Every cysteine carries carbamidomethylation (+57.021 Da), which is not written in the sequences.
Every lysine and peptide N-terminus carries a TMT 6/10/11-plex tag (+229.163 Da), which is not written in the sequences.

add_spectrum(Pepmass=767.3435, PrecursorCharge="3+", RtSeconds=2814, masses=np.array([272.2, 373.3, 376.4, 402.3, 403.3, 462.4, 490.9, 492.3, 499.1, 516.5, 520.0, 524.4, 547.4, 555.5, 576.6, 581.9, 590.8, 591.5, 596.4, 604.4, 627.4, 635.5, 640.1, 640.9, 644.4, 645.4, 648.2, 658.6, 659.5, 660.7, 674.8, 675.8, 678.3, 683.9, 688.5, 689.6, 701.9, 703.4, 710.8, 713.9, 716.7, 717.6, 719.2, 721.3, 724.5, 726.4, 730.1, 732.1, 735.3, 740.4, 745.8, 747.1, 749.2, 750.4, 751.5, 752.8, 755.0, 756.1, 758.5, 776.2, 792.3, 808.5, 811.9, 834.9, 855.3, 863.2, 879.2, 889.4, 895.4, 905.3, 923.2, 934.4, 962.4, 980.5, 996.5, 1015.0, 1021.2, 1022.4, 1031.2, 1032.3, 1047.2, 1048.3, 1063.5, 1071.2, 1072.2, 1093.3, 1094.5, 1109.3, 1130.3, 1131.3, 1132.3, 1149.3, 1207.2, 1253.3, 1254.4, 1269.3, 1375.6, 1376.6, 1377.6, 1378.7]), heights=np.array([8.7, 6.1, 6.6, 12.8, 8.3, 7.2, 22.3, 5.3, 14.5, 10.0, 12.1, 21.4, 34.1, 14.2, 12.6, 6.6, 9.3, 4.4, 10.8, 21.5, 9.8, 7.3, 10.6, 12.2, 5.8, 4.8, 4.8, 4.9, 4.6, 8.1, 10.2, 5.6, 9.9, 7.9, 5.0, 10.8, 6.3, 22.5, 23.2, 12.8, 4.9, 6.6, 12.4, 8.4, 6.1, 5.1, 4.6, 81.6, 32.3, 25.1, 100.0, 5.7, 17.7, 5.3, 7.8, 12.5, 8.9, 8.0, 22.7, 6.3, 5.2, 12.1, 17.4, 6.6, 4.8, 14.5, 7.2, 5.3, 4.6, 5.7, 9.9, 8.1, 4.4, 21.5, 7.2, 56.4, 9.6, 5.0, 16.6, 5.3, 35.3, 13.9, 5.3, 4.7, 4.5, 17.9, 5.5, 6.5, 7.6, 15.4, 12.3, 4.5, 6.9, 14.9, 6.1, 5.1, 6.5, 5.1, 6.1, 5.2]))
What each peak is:
648.2	y5
879.2	y7
1047.2	y9
524.4	y9++
1207.2	y10
604.4	y10++
660.7	y11++
689.6	y12++
721.3	b5
923.2	b7
1093.3	b9
547.4	b9++
1253.3	b10
627.4	b10++
1015.0	b17++
1063.5	b18++
905.3	b7-H2O
1048.3	y9 M+1
1094.5	b9 M+1
1254.4	b10 M+1
Rank 1: SGAM(ox)EMAGLCPAACM(ox)QTPR
Assignment confidence: more likely than not, 70%
Competing matches: SGAMEM(ox)AGLCPAACM(ox)QTPR [less likely, 30%]
Localization is not certain.
Neutral mass: 2299.009 Da

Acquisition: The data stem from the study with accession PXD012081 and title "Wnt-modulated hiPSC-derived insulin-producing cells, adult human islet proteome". The biological material was derived from Homo sapiens. Enzymatic digestion was performed using trypsin. Run on Orbitrap Fusion, fragmented with CID. Expect fragment mass errors of up to 0.5 m/z.